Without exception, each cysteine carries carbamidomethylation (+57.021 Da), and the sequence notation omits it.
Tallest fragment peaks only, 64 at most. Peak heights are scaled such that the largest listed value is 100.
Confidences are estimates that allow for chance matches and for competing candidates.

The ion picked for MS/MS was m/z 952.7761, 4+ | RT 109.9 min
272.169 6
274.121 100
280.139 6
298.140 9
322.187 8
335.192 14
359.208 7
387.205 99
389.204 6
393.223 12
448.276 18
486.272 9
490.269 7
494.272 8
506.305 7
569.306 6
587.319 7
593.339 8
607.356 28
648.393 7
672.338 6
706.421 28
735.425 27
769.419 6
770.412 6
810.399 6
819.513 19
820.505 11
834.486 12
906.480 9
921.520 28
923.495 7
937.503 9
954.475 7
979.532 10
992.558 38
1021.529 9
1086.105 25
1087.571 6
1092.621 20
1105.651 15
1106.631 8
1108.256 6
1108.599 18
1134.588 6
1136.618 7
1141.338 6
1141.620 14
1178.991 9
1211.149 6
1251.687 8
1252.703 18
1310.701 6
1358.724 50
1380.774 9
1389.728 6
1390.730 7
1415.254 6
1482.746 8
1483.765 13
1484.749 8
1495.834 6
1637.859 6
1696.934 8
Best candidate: CLLVTLAAHLPAEFTPAVHASLDKFLASVSTVLTSK
Reliability: 99%
Modified residues: only the fixed ones
Chemical formula: C174H283N43O50S
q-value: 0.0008
Source protein: Hemoglobin subunit alpha (HBA1, P69905)
Species: Homo sapiens
Specificity: one end was not made by the enzyme
Peak assignments:
| m/z | ion |
|---|---|
| 274.121 | b2 |
| 387.205 | b3 |
| 1358.724 | y26^2+ |
| 992.558 | y10 |
| 921.520 | y9 |
| 735.425 | y7 |
| 1086.105 | y21^2+ |
| 1092.621 | b10 |
| 448.276 | y4 |
| 1108.599 | y32^3+ isotope |
| 1252.703 | y12 |
| 1105.651 | y11 |
| 335.192 | y3 |
| 393.223 | internal LAAH |
| 834.486 | y8 |
| 979.532 | b9 |
| 486.272 | b4 |
| 1021.529 | b19^2+ |
| 298.140 | internal PAE |
| 1178.991 | y34^3+ |
| 322.187 | internal AHL |
| 359.208 | a3 |
| 490.269 | b9^2+ |
| 648.393 | y6 |
| 1136.618 | y22^2+ |
| 587.319 | b5 |
| 1390.730 | b13 isotope |
| 1495.834 | y14 |
| 1415.254 | y27^2+ |
| 569.306 | b5-H2O |
| 1389.728 | b13 |
| 1637.859 | b15 |
| 280.139 | internal AAH |
| 1108.256 | y32^3+ |

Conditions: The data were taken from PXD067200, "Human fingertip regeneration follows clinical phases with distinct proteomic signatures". The sample comes from Homo sapiens. Sample conditions: material: wound fluid; clinical group: fingertip amputation wound; treatment: silicone finger cap. Enzyme used for proteolysis: trypsin. The peptides were measured on Q Exactive HF.